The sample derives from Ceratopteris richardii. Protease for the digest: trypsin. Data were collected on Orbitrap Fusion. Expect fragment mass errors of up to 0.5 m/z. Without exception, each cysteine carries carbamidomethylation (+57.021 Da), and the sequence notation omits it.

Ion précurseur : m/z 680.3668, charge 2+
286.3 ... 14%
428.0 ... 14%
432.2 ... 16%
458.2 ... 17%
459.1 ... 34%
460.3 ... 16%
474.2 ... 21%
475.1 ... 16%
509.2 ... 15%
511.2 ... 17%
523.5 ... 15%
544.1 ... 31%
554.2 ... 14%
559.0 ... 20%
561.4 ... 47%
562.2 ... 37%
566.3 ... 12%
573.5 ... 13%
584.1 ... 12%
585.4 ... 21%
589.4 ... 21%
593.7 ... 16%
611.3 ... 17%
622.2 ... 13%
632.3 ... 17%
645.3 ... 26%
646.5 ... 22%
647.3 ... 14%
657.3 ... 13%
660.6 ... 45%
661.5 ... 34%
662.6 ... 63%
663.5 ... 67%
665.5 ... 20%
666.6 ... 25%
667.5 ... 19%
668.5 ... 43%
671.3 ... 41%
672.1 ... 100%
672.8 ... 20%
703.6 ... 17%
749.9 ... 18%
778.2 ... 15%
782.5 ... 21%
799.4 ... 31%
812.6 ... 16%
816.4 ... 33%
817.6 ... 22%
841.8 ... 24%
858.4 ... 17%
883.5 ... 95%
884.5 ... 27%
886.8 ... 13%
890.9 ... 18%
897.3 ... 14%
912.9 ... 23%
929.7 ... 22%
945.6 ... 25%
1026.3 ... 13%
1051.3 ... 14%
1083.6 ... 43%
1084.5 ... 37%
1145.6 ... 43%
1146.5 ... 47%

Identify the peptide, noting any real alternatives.
* TIAEEGVVSLWR | near certain, 99%

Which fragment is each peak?
mz,ion
561.4,y4
660.6,y5
1145.6,y10
671.3,parent-18(2+)
816.4,y7
544.1,b5
799.4,b8
945.6,y8
817.6,y7 13C
474.2,y3
286.3,b3
573.5,y10(2+)

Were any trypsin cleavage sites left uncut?
It has none.

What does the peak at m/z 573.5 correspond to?
At m/z 573.5: y10(2+), corresponding to the last 10 residues (AEEGVVSLWR), charge 2+.